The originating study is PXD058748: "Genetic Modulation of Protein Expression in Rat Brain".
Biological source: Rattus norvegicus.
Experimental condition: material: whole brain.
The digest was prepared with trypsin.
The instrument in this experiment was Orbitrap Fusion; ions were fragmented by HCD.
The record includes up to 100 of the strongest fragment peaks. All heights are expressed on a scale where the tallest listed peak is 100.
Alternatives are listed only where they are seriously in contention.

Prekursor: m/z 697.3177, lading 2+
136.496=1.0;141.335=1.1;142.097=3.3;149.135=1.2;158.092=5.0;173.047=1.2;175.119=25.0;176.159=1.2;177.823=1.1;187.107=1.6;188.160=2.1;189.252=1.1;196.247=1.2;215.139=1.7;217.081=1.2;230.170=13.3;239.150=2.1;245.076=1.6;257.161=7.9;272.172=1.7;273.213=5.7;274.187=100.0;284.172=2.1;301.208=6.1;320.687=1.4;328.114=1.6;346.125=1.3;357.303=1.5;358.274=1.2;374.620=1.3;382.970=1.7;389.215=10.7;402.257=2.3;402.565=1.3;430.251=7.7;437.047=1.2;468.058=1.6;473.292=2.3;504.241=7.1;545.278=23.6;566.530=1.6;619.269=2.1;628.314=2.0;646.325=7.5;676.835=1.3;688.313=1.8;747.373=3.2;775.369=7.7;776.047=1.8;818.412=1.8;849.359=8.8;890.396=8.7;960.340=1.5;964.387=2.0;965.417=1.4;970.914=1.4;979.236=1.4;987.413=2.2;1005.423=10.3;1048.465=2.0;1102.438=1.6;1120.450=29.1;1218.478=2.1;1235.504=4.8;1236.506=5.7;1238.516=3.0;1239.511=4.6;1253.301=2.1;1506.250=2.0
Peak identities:
158.092,y1-NH3
175.119,y1
217.081,int(DT)
230.170,intact tag
245.076,int(ED)
257.161,y2-NH3
273.213,a1
274.187,y2
301.208,b1
328.114,int(EDT-H2O)
346.125,int(EDT)
389.215,y3
402.257,a2
430.251,b2
504.241,y4
545.278,b3
619.269,y5
628.314,b4-H2O
646.325,b4
688.313,prec-H2O²⁺
747.373,a5
775.369,b5
849.359,y7
890.396,b6
964.387,y8
987.413,b7-H2O
1005.423,b7
1102.438,b8-H2O
1120.450,b8
Best hit: [TMT6plex]-AEDTEDDDVR
Confidence: 99%
Close rivals: none close
Formula: C52[13C]4H89N14[15N]O26
Calculated mass: 1392.6208 Da
Cleavages seen: 9 of 9
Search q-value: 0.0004
From protein: HIRA interacting protein 3 (Hirip3, E9PSX7)
Position in protein: 169-178
Protein's organism: Rattus norvegicus
Observed mass: 1392.621 Da
Order taken from the database: none